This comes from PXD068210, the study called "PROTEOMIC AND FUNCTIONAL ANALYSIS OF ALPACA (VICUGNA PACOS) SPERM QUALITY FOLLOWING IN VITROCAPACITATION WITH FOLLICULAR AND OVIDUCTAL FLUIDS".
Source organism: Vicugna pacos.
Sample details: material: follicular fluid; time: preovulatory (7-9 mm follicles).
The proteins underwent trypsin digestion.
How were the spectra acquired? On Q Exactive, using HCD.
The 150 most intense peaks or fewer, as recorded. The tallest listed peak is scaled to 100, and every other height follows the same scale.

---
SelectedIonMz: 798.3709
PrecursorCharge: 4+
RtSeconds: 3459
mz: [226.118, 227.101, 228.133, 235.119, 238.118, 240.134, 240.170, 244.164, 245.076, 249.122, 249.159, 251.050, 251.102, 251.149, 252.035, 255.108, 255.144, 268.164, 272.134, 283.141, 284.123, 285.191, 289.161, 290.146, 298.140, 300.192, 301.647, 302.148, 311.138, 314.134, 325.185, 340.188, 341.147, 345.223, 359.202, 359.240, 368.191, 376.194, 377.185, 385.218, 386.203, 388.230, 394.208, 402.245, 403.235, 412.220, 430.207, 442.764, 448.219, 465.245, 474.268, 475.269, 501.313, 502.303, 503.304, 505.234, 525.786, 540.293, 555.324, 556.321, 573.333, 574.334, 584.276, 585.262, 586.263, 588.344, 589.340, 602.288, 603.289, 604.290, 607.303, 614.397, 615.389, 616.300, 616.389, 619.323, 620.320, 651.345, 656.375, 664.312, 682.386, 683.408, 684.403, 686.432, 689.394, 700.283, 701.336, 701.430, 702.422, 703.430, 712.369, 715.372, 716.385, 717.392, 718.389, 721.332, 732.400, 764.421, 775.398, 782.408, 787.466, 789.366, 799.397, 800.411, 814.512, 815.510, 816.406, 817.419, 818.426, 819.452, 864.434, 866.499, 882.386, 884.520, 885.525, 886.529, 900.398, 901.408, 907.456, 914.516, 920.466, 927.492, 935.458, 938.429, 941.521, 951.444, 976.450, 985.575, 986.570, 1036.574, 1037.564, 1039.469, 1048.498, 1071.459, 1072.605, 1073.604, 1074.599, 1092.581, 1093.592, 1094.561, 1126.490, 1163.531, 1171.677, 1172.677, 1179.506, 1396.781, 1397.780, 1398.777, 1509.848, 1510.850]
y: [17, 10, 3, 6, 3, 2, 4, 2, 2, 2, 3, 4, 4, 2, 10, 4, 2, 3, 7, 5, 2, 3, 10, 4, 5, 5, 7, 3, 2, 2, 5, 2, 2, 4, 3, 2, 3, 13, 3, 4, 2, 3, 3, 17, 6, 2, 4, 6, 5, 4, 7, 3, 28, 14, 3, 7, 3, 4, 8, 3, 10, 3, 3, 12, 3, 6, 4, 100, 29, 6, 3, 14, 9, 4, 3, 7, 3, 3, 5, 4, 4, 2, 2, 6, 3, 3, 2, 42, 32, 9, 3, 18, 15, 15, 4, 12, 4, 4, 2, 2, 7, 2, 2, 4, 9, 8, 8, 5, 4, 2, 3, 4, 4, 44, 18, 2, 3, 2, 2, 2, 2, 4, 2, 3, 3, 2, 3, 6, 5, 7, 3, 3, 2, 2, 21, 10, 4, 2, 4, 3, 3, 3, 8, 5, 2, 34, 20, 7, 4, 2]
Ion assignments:
240.134,b3-18
290.146,y2
386.203,y3-17
403.235,y3
502.303,y4
503.304,y4 isotope
615.389,y5
616.389,y5 isotope
684.403,y6-18
702.422,y6
703.430,y6 isotope
1093.592,y9
1179.506,b20-18^2+
Peptide call: VGTKC[+57.0215]C[+57.0215]TLPESNRM[+15.9949]SC[+57.0215]AEDYLSLVLN[+0.9840]R
Chance of being right: 40%
Could also be: VGTKC[+57.0215]C[+57.0215]TLPESN[+0.9840]RM[+15.9949]SC[+57.0215]AEDYLSLVLNR, 10%
The peaks do not settle the modification site.